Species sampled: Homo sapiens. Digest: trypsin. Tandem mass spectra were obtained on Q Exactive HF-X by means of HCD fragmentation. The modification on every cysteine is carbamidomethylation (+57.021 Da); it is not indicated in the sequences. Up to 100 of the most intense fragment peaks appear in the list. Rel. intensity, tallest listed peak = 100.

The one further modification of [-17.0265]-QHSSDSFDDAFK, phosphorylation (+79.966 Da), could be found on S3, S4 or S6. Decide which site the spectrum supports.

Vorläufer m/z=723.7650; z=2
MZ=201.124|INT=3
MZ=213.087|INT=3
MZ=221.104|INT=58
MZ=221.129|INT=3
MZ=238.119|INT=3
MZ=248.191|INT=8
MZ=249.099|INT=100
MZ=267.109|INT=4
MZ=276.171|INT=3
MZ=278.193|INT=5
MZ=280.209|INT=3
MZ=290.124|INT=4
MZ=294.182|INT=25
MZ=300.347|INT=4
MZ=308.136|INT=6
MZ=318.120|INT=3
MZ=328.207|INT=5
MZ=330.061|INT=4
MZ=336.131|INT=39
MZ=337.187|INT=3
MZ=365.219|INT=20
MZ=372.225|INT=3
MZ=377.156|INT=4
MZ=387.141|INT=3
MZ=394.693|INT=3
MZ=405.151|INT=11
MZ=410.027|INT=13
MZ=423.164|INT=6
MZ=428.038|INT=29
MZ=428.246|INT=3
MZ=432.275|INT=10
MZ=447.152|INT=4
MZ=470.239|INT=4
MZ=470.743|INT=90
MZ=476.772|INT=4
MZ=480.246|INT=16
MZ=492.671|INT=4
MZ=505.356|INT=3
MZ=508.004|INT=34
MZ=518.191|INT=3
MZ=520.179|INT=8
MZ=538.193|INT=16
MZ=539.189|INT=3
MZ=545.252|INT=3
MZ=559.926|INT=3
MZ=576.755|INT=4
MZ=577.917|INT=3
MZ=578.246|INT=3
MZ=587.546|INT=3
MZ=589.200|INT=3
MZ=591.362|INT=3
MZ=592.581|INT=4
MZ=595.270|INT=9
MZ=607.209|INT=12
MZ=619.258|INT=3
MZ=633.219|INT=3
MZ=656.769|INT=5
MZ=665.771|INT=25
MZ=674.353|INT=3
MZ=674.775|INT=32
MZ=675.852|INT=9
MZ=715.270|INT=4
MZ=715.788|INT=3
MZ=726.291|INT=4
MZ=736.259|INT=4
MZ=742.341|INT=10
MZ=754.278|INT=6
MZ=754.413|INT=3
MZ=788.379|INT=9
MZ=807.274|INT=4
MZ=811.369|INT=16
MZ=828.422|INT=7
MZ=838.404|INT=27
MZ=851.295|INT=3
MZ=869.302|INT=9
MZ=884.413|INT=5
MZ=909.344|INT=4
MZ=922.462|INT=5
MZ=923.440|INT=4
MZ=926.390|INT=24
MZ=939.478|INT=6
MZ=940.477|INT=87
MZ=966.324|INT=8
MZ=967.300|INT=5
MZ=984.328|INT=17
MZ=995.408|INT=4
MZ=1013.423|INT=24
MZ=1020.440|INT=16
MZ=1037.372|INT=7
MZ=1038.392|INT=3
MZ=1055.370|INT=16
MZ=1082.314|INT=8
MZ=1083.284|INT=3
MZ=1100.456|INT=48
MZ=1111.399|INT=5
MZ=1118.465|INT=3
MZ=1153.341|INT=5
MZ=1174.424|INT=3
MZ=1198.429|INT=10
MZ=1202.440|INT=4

The modification sits at S6, so the peptide is [-17.0265]-QHSSDS[+79.9663]FDDAFK. The fragment evidence, b4+ at 423.164, b5+ at 538.193 and y7+ at 909.344, agrees with S6 but not with S4. S6 fits b3+ at 336.131, b4+ at 423.164 and b5+ at 538.193; the alternative, S3, fails to.

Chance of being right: 99%
Annotated peaks:
ion	m/z
a2+	221.104
b2+	249.099
y2-H2O+	276.171
y2+	294.182
a3+	308.136
b3-H2O+	318.120
b3+	336.131
y3+	365.219
b4-H2O+	405.151
b4+	423.164
y4+	480.246
b9-H3PO4++	492.671
b5-H2O+	520.179
b5+	538.193
y5-NH3+	578.246
y5+	595.270
b6-H3PO4+	607.209
y11-H3PO4++	619.258
prec-H3PO4++	674.775
y6+	742.341
b7-H3PO4+	754.278
y7-H3PO4+	811.369
b8-H3PO4+	869.302
y7+	909.344
y8-H3PO4+	926.390
b9-H3PO4+	984.328
y9-H3PO4+	1013.423
b10-H3PO4+	1055.370
b9+	1082.314
y10-H3PO4+	1100.456
y9+	1111.399
b10+	1153.341
y10+	1198.429
b11-H3PO4+	1202.440